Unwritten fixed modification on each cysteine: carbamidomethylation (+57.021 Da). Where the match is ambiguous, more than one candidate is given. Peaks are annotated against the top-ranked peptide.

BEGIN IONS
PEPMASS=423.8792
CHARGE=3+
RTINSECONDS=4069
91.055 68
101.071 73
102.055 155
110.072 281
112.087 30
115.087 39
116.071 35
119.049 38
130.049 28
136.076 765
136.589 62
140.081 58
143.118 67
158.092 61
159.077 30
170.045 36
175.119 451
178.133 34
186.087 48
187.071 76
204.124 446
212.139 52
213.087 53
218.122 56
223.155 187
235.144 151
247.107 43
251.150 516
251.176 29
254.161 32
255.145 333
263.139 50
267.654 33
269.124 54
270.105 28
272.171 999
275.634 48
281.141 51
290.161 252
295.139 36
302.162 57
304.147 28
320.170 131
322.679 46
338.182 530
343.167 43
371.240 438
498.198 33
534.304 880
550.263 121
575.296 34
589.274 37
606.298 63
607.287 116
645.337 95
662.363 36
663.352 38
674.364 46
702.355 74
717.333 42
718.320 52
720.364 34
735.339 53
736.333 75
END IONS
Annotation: 272.171: y2; 534.304: y4; 136.076: immonium Y; 338.182: b3; 251.150: b2; 175.119: y1; 371.240: y3; 255.145: y2-NH3; 110.072: immonium H; 223.155: a2; 235.144: internal YV-CO; 320.170: b3-H2O; 550.263: b5; 607.287: b6; 187.071: internal GQ[+0.9840]; 736.333: b7; 136.589: y2++; 158.092: y1-NH3; 218.122: b4++; 213.087: internal PD; 718.320: b7-H2O; 263.139: internal YV; 275.634: b5++; 663.352: y5; 589.274: b6-H2O; 295.139: b6-H2O++; 720.364: y6; 267.654: y4++; 254.161: y2-H2O; 112.087: immonium R-NH3; 159.077: internal GQ[+0.9840]-CO; 304.147: b6++
Putative peptide: HLSPDGQ[+0.9840]YVPR (95%) or HLSPDGQYVPR at M+1 (5%)
Deamidation and a 13C precursor both add about 1 Da.
PTMs: deamidation on Q7
Formula: C56H84N16O18
Calculated mass: 1268.6150 Da
Error: +0.6 ppm
Matched intensity: 75%
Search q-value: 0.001
Organism: Homo sapiens
Measured neutral mass: 1268.616 Da

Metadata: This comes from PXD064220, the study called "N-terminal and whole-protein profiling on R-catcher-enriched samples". Species sampled: Homo sapiens. The digestion used trypsin. Fragment spectra were generated by HCD and measured on Q Exactive.